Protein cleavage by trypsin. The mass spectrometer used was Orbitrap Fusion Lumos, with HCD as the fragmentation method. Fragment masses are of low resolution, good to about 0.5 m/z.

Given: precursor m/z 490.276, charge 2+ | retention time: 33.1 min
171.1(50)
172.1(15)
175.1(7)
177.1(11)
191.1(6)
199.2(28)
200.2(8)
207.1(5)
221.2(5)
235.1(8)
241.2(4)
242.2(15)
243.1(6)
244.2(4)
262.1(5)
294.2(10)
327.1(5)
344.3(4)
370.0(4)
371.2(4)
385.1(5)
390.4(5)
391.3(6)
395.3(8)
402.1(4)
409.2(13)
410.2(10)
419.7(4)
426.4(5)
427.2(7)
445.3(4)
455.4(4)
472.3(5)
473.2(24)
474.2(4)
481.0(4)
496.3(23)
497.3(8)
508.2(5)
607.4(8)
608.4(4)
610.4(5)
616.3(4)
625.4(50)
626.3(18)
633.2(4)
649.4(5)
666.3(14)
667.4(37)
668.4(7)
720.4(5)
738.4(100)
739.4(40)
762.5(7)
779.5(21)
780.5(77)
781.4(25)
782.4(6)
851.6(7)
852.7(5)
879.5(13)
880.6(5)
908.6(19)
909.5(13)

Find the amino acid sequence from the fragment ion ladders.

The precursor's neutral mass is 978.537 Da, given m/z 490.276 and charge 2+.

The y ions, taken from the C-terminus, build up from water plus a proton (19.018):
y2 294.2: +275.2 = a mass that would fit C(+57.02) + D, or F + K/Q, or K/Q + M(+15.99)
y3 395.3: +101.1 = T
y4 496.3: +101.0 = T
y5 625.4: +129.1 = E
y6 738.4: +113.0 = L/I
y7 851.6: +113.2 = L/I
y8 908.6: +57.0 = G
What remains between the final y ion and the whole peptide (MH+)? 70.9 = A

These singly charged ions give only part of the sequence: AGLLETT[275.2 Da]. L = Leu or Ile.

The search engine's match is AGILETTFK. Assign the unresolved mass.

The gap of 275.2 is FK, calculated 275.163.
Whole peptide: calculated 978.539 Da, measured 978.537.

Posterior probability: 0.99
Ions assigned:
* 294.2 = y2
* 395.3 = y3
* 496.3 = y4
* 625.4 = y5
* 738.4 = y6
* 851.6 = y7
* 908.6 = y8
* 242.2 = b3
* 607.4 = y5-H2O
* 720.4 = y6-H2O
* 497.3 = y4 isotope
* 626.3 = y5 isotope
* 739.4 = y6 isotope
* 852.7 = y7 isotope
* 909.5 = y8 isotope